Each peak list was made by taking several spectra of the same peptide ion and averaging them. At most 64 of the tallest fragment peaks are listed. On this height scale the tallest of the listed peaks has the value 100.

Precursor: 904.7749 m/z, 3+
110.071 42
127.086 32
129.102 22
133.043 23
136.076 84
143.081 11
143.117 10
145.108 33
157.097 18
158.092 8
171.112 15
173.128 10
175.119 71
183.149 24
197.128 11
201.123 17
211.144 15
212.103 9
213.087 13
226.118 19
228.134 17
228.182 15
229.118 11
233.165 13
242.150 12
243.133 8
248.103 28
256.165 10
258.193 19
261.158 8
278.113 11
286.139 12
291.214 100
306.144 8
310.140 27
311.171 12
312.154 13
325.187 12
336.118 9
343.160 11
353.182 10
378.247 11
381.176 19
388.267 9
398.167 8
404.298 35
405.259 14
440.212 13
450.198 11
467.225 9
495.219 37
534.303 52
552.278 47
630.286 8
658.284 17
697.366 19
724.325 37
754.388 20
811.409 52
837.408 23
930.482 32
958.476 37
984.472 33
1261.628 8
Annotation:
- immonium Y, 136.076
- y1, 175.119
- b6, 811.409
- b3, 534.303
- y4, 552.278
- internal PPDAN, 495.219
- y6, 724.325
- b7, 958.476
- y8, 984.472
- cleaved tag, 145.108
- a7, 930.482
- internal PPD, 310.140
- y7, 837.408
- b5, 754.388
- b4, 697.366
- b1, 258.193
- internal PPDA, 381.176
- internal PPDANY, 658.284
- b2, 405.259
- internal LGD, 286.139
- internal YGG, 278.113
- internal GDY, 336.118
- internal PDAN, 398.167
- y1-NH3, 158.092
Potential peptides:
1) [+144.1021]-LFEYGGFPPDANYLFLGDYVDR [secure, 99%]
Cleavages seen: 12 of 21
Order not shown by the fragments: P8-L14, G17-D18, Y19-D21

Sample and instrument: The analysed material came from Plasmodium falciparum. Ions fragmented via HCD.